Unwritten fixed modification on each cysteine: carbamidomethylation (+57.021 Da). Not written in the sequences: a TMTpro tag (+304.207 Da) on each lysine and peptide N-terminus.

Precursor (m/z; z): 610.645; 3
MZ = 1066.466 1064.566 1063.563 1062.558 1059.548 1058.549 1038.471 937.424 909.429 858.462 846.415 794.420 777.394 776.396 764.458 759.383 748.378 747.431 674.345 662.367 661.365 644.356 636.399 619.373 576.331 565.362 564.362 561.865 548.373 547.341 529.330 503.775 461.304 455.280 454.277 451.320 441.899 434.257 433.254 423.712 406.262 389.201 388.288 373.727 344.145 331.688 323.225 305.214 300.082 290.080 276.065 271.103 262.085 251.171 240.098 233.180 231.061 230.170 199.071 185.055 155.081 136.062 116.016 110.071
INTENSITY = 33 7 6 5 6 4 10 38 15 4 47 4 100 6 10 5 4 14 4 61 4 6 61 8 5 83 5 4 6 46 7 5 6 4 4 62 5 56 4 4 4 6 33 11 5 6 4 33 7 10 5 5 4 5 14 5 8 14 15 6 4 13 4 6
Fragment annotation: 451.320 is y1 | 565.362 is y2 | 636.399 is y3 | 764.458 is y4 | 434.257 is b1 | 547.341 is b2 | 662.367 is b3 | 777.394 is b4 | 937.424 is b5 | 1066.466 is b6 | 619.373 is y3-NH3 | 747.431 is y4-NH3 | 529.330 is b2-H2O | 644.356 is b3-H2O | 759.383 is b4-H2O | 406.262 is a1 | 909.429 is a5 | 1038.471 is a6 | 231.061 is internal DD | 262.085 is internal CE-CO | 276.065 is internal DC | 290.080 is internal CE | 344.145 is internal LDD | 305.214 is tag ion
Shortlist:
1. ELDDCEQANK (secure, 99%)
PTMs: only the fixed ones
Molecular formula: C63[13C]14H126N16[15N]4O28S
Backbone bonds with an ion: 9 of 9
Protein match: ERO1-like protein beta (Ero1b, Q8R2E9)
Position in protein: 126-135
Taxon: Mus musculus
Order not fixed by the main ion series: none

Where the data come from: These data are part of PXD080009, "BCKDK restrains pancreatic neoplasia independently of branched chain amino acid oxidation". The material is from Mus musculus. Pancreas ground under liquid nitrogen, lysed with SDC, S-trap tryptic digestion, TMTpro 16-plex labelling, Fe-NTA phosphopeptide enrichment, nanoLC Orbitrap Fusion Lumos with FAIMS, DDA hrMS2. Sample conditions: material: pancreas tissue; extract: phosphopeptide enrichment (Fe-NTA). The peptides come from proteins digested with trypsin. Instrument and fragmentation method: Orbitrap Fusion Lumos, HCD.